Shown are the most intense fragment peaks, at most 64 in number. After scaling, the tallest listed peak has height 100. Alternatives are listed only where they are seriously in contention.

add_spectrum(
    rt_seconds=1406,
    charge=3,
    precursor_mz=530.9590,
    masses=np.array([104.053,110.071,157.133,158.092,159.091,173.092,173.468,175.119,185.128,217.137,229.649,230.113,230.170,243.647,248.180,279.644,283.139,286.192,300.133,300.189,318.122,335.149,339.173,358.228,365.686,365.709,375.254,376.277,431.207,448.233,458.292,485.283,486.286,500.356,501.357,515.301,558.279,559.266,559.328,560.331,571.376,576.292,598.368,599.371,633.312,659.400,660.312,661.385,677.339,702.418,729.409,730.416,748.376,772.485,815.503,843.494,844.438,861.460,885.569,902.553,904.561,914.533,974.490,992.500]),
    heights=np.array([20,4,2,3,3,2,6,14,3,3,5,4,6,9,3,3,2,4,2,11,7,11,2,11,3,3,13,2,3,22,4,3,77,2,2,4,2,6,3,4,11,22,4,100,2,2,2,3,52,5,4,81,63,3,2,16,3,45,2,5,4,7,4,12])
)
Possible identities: {"(tmt)-QQLMLATQLC(cam)R": 0.99}
Modifications: a TMT 6/10/11-plex tag on the N-terminus and carbamidomethylation on C10
Chemical formula: C64[13C]4H120N19[15N]O19S2
Monoisotopic mass: 1589.8585 Da
Precursor error: -2.1 ppm
Matched intensity: 84%
Cleavages seen: 10 of 10
Protein's organism: Chaetomium thermophilum
Observed mass: 1589.855 Da
Residues the ladder does not order: none
Annotation: 104.053 imm. M; 157.133 int(LA-28); 158.092 y1-17; 173.092 int(AT); 175.119 y1; 185.128 int(LA); 230.113 int(TQ); 230.170 whole tag; 318.122 y2-17; 335.149 y2; 339.173 y5^2; 358.228 b1; 365.686 y6-18^2; 431.207 y3-17; 448.233 y3; 458.292 a2; 486.286 b2; 558.279 y4-18; 559.266 y4-17; 571.376 a3; 576.292 y4; 599.371 b3; 660.312 y5-17; 677.339 y5; 702.418 a4; 730.416 b4; 748.376 y6; 815.503 a5; 843.494 b5; 844.438 y7-17; 861.460 y7; 914.533 b6; 974.490 y8-18; 992.500 y8

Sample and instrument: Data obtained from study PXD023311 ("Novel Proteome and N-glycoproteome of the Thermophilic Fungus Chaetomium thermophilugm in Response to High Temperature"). Sample source (organism): Thermochaetoides thermophila. Sample details: strain: CGMCC 3.17990; material: mycelium; medium: CCM medium; time: 3 days growth; temperature: 30, 50 and 55 °C mixed in one TMT set; fraction: 15. Proteolysis: trypsin. Fragmentation was carried out by HCD, with Q Exactive Plus as the instrument.